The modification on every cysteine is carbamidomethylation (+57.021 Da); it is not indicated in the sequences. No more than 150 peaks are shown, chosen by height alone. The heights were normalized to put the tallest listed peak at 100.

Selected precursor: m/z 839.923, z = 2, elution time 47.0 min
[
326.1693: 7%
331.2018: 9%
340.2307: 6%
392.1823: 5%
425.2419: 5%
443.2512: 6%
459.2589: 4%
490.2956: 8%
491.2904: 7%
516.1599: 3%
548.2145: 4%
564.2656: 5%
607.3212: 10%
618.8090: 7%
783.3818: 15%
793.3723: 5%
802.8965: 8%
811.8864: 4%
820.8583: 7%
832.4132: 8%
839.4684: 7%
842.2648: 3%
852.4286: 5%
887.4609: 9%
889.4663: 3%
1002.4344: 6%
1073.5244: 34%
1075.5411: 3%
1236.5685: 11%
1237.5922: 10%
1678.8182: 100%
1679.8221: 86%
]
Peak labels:
326.1693,b3-H2O
392.1823,internal-EVY
425.2419,b4-H2O
443.2512,b4
490.2956,y4
618.8090,y10²⁺
783.3818,y13²⁺
887.4609,y7
1073.5244,y9
1236.5685,y10
Suggested sequence: ITEVYADSYFNTKK
Assignment confidence: very likely
Chemical formula: C77H115N17O25
Monoisotopic mass: 1677.8250 Da
Intensity explained: 26%
Cleavages seen: 5 of 13
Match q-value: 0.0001
Protein: GldN (gldN, Q5EGM2)
Precursor neutral mass: 1677.831 Da
Residues whose order the peaks leave open: T2-V4, A6-D7, S8-F10, N11-K14

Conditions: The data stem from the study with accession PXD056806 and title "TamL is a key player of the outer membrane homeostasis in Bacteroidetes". This sample is of Flavobacterium johnsoniae origin. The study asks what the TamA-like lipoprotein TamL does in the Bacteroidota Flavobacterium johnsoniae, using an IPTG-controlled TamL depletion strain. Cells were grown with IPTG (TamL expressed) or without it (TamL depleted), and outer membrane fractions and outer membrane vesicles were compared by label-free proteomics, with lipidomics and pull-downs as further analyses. Conditions of this sample: medium: CYE medium. The digest was prepared with trypsin. The measurements were made on timsTOF Pro.